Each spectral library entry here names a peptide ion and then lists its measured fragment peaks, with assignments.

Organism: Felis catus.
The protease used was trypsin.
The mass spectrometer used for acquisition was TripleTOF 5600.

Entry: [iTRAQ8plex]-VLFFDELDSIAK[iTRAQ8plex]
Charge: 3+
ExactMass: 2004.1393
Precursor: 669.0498
129.100 : 10
136.072 : 11
139.084 : 9
141.091 : 11
143.103 : 21
145.097 : 6
145.108 : 8
147.107 : 12
149.116 : 10
173.126 : 10
201.120 : 6
201.182 : 35
203.063 : 6
203.181 : 20
205.187 : 16
217.085 : 7
219.191 : 30
221.192 : 16
223.198 : 15
229.115 : 7
233.160 : 7
235.106 : 6
245.071 : 14
245.082 : 9
261.158 : 7
263.102 : 12
300.149 : 8
304.220 : 9
305.211 : 24 tag ion
362.229 : 7
376.275 : 9
392.143 : 8 internal-FDE
403.275 : 7
404.278 : 100 b1
410.178 : 7
451.299 : 37
451.321 : 50 y1
463.277 : 6
491.273 : 29
517.359 : 91 b2
522.350 : 78 y2
522.369 : 26
566.339 : 16
635.439 : 12 y3
638.323 : 7
638.342 : 10
664.412 : 26
664.435 : 38 b3
766.379 : 11
766.411 : 38
767.395 : 10
811.493 : 11 b4
837.508 : 7 y5
879.462 : 8
879.489 : 16
879.517 : 6
926.498 : 8
926.520 : 31 b5
926.547 : 13
1027.586 : 9
1055.525 : 6
1055.549 : 24
1055.581 : 33 b6
1353.749 : 7
Conf.: 99%

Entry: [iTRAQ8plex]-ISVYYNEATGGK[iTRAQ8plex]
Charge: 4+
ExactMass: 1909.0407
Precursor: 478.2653
102.055 : 8 immonium E
110.072 : 10
129.101 : 9
136.076 : 100 immonium Y
139.087 : 12
141.092 : 8
143.105 : 23
145.098 : 11
145.110 : 10
147.111 : 9
149.115 : 11
159.106 : 9
163.113 : 6
169.133 : 16
175.120 : 7
188.150 : 6
197.129 : 7
201.183 : 34
203.184 : 17
205.190 : 17
215.132 : 5
219.194 : 21
221.194 : 11
223.202 : 10
226.083 : 7
233.095 : 6
244.096 : 10
278.113 : 10
299.140 : 16
304.222 : 7
305.209 : 29
305.211 : 32 tag ion
315.132 : 6 internal-NEA
327.137 : 5
369.179 : 13
390.295 : 8 a1
392.245 : 5
418.298 : 40 b1
420.244 : 6
430.249 : 5
449.262 : 8
451.315 : 37 y1
487.300 : 21
487.319 : 27 b2-H2O
505.322 : 15 b2
505.339 : 10
508.341 : 12 y2
511.293 : 5
537.350 : 14
538.364 : 8
562.338 : 6
565.359 : 27 y3
565.378 : 5
586.386 : 9 b3-H2O
601.402 : 6
604.387 : 16 b3
604.414 : 5
666.394 : 5
666.411 : 8 y4
690.368 : 9
690.399 : 16
691.393 : 13
767.460 : 13 b4
838.464 : 10
Conf.: 99%

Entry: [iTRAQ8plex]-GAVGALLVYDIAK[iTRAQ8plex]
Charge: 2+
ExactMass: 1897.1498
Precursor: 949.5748
110.073 : 12
129.105 : 10
136.078 : 38 immonium Y
139.089 : 14
141.093 : 11
143.101 : 14
143.111 : 10
145.105 : 26
147.111 : 12
149.118 : 11
159.094 : 25
175.120 : 28
185.164 : 10
187.109 : 10
201.184 : 46
203.184 : 25
205.191 : 25
215.105 : 15
219.194 : 37
221.195 : 13
223.204 : 18
233.132 : 11
305.212 : 18 tag ion
362.233 : 49 b1
405.271 : 18 a2
419.263 : 11
433.267 : 42 b2
433.289 : 14
451.313 : 61 y1
475.322 : 13
522.356 : 15 y2
532.330 : 33 b3
565.316 : 20
589.356 : 31 b4
635.431 : 29 y3
660.389 : 46 b5
660.414 : 15
684.272 : 15
684.304 : 11
750.467 : 10 y4
773.447 : 14
773.474 : 43 b6
773.498 : 20
886.528 : 16
886.563 : 56 b7
913.510 : 16 y5
932.531 : 10
933.569 : 10
964.581 : 17
985.626 : 24 b8
1005.479 : 12
1247.591 : 11
1248.610 : 46
1249.584 : 25
1263.690 : 15
1263.713 : 10 b10
1263.741 : 22
1448.751 : 14
1603.783 : 11
1896.901 : 15
1898.134 : 100 precursor
1898.210 : 32
2010.925 : 10
2141.025 : 29
Conf.: 99%

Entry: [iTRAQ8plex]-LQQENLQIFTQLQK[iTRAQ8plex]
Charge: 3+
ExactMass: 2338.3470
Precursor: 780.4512
101.074 : 12
110.073 : 37
129.102 : 14
136.077 : 24
139.088 : 23
141.095 : 13
143.107 : 25
145.098 : 12
145.109 : 19
147.110 : 25
149.117 : 16
157.098 : 16
159.091 : 19
175.121 : 22
201.185 : 50
203.182 : 21
205.191 : 23
219.193 : 40
221.196 : 15
223.203 : 17
227.103 : 18
230.113 : 25
231.109 : 16
233.166 : 13
242.151 : 23
305.208 : 40 tag ion
323.219 : 13
344.162 : 14
390.294 : 13 a1
404.277 : 11
418.291 : 100 b1
451.312 : 92 y1
485.238 : 16
546.331 : 15
546.353 : 58 b2
547.340 : 19
562.339 : 28 y2-NH3
562.362 : 17
566.331 : 12
579.369 : 31 y2
595.364 : 12
596.262 : 17
674.408 : 40 b3
692.452 : 56 y3
803.435 : 22 b4
803.474 : 29 y4-NH3
811.435 : 14
820.506 : 13 y4
917.470 : 65
917.495 : 89 b5
917.529 : 23
921.558 : 21 y5
979.375 : 14
980.419 : 17
1030.553 : 16
1030.572 : 44
1030.587 : 25 b6
1030.602 : 24
1030.641 : 17
1068.625 : 20 y6
1158.638 : 88 b7
1159.658 : 14
1159.686 : 15
1271.727 : 14 b8
Conf.: 99%

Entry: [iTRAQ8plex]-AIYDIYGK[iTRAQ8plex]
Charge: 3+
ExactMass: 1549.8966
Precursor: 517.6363
110.073 : 3
129.103 : 3
130.087 : 3
136.077 : 100 immonium Y
139.088 : 7
141.096 : 7
143.108 : 10
145.105 : 13
147.044 : 2
147.110 : 7
149.117 : 5
157.097 : 3
159.104 : 3
161.111 : 2
163.113 : 3
171.059 : 3
201.126 : 6
201.183 : 27
203.185 : 13
205.190 : 15
211.110 : 3
215.121 : 3
219.193 : 20
221.194 : 8
223.204 : 8
227.121 : 3
249.161 : 3
279.098 : 8 internal-YD
290.154 : 3
304.229 : 4
305.210 : 22 tag ion
348.247 : 4
348.260 : 3 a1
362.230 : 7
375.246 : 5
376.246 : 74 b1
392.174 : 2
418.296 : 2
420.238 : 6
445.275 : 2
451.315 : 35 y1
461.328 : 9
463.274 : 2
488.334 : 2
489.318 : 20
489.335 : 28 b2
508.338 : 40 y2
509.329 : 4
509.350 : 3
534.279 : 2
550.381 : 3
564.405 : 2
652.377 : 4
652.402 : 7 b3
671.373 : 7
671.401 : 15 y3
672.394 : 2
725.374 : 13
767.417 : 63 b4
767.446 : 21 y4-NH3
768.403 : 11
852.509 : 2 a5
880.484 : 3
880.515 : 4 b5
Conf.: 99%

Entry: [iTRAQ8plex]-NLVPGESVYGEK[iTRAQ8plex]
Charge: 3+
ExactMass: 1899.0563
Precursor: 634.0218
129.104 : 3
136.077 : 37 immonium Y
139.088 : 3
141.095 : 5
143.102 : 6
143.113 : 4
145.107 : 9
147.109 : 3
155.082 : 15 internal-PG
201.184 : 19
203.185 : 8
205.192 : 8
212.103 : 4
219.193 : 20
221.095 : 3
221.193 : 6
223.202 : 6
256.093 : 3
256.132 : 3
284.125 : 14 internal-PGE
305.213 : 7 tag ion
353.150 : 22
371.158 : 9 internal-PGES
376.248 : 6
391.257 : 3 a1
419.254 : 50 b1
420.235 : 3
420.267 : 4
451.316 : 23 y1
452.216 : 4
477.254 : 4
502.287 : 3
504.326 : 4
504.345 : 20 a2
508.335 : 5
520.299 : 4
531.337 : 3
532.336 : 74 b2
552.364 : 5
580.360 : 5 y2
596.332 : 3
603.389 : 3
603.410 : 11 a3
603.435 : 6
615.372 : 3
623.361 : 4
624.317 : 3
624.337 : 4
631.408 : 100 b3
637.356 : 7
637.382 : 28 y3
800.409 : 6
800.441 : 16 y4
800.467 : 11
801.431 : 5
844.467 : 4
844.495 : 4
914.513 : 4 b6
983.519 : 5
983.547 : 10 b7-H2O
983.579 : 3
1001.542 : 6 b7
1001.576 : 5
1100.633 : 3 b8
Conf.: 99%